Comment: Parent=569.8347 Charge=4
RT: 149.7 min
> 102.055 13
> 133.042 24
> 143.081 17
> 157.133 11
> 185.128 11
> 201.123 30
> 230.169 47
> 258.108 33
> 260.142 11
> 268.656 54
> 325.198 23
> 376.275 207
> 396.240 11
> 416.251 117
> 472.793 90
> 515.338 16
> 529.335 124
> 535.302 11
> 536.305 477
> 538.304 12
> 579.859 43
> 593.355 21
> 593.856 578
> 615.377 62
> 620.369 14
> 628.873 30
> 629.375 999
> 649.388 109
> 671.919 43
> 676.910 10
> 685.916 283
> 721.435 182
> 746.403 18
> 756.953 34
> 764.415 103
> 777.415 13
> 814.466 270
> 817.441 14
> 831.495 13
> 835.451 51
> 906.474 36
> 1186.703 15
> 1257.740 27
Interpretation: [+229.1629]-EK[+229.1629]DILEAIAADLC[+57.0215]K[+229.1629], probability 99%
Theoretical neutral mass: 2275.3066 Da | Precursor mass error: +1.4 ppm | Share of listed intensity explained: 92% | Backbone bonds with an ion: 11 of 13 | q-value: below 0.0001 | Protein: Aldehyde dehydrogenase (ALDH3A2, A0ABI7XY13) | Residues: 38-51 | Neutral mass: 2275.310 Da | Order not fixed by the main ion series: E1-D3
What each peak is:
102.055 Imm-E
133.042 Imm-C(cam)
143.081 int(AA)
157.133 int(AI-CO)
185.128 int(AI)
230.169 cleaved tag
258.108 int(AAD)
260.142 y2-NH3^2+
268.656 y2^2+
325.198 y3^2+
376.275 y1
416.251 b3^2+
472.793 b4^2+
529.335 b5^2+
536.305 y2
593.856 b6^2+
620.369 b7-H2O^2+
629.375 b7^2+
649.388 y3
676.910 b8-H2O^2+
685.916 b8^2+
721.435 b9^2+
746.403 y4-H2O
756.953 b10^2+
764.415 y4
814.466 b11^2+
817.441 y5-H2O
831.495 b3
835.451 y5
1186.703 b6
1257.740 b7

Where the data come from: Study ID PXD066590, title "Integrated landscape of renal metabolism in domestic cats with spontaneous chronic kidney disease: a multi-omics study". The sample originates from Felis catus. Conditions of this sample: material: kidney cortex. Proteins were digested with trypsin. Instrument: Orbitrap Fusion Lumos.